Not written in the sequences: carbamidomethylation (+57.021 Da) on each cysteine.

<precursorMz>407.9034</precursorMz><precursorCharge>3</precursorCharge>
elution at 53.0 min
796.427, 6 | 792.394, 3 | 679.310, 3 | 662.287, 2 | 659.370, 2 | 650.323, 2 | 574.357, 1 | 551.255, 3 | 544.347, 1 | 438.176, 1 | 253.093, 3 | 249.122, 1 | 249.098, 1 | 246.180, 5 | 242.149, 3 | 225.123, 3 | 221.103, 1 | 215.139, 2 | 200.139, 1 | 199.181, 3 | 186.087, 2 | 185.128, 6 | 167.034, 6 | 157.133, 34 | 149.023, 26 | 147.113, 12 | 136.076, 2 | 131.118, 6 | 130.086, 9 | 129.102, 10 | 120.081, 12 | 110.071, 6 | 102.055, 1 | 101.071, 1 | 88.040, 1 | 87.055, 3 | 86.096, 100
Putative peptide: ALIQHDANIVK
Estimated probability: 99%
Not ruled out: nothing close
PTMs: none
Monoisotopic mass: 1220.6877 Da
Precursor error: +0.5 ppm
Cleavages seen: 6 of 10
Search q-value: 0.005
Residues whose order the peaks leave open: A1-L2, I3-Q4, A7-I9
Peak assignments:
796.427, 6 [y7] | 792.394, 3 [?] | 679.310, 3 [?] | 662.287, 2 [?] | 659.370, 2 [y6] | 650.323, 2 [?] | 574.357, 1 [?] | 551.255, 3 [?] | 544.347, 1 [y5] | 438.176, 1 [?] | 253.093, 3 [internal HD] | 249.122, 1 [?] | 249.098, 1 [?] | 246.180, 5 [y2] | 242.149, 3 [internal IQ] | 225.123, 3 [?] | 221.103, 1 [?] | 215.139, 2 [?] | 200.139, 1 [?] | 199.181, 3 [?] | 186.087, 2 [internal AN] | 185.128, 6 [b2] | 167.034, 6 [?] | 157.133, 34 [a2] | 149.023, 26 [?] | 147.113, 12 [y1] | 136.076, 2 [?] | 131.118, 6 [?] | 130.086, 9 [y1-17] | 129.102, 10 [y1-18] | 120.081, 12 [?] | 110.071, 6 [imm H] | 102.055, 1 [?] | 101.071, 1 [imm Q] | 88.040, 1 [imm D] | 87.055, 3 [imm N] | 86.096, 100 [imm L/I]

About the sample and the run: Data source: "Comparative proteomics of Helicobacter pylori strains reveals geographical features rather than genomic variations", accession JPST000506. Recorded for this sample: organism: Helicobacter pylori. enzyme=trypsin.